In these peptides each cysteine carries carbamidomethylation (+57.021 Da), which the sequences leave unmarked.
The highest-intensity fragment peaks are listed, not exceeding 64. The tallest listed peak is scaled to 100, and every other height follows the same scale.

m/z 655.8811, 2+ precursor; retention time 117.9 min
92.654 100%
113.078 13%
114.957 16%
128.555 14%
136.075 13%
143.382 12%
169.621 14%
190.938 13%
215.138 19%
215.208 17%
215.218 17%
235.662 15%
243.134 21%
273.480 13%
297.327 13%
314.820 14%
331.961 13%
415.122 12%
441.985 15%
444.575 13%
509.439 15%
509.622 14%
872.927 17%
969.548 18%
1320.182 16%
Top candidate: ELVPLQELIEK, tentative, 60% / another sequence or form, tentative, 40%
Measured neutral mass: 1309.748 Da
Annotated peaks: y8+ = 969.548 | b2+ +EL = 243.134 | a2+ = 215.138

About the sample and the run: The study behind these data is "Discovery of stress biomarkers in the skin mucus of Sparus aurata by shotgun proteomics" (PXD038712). The analysed material came from Sparus aurata. Digestion protease: trypsin. Note that the instrument was Q Exactive.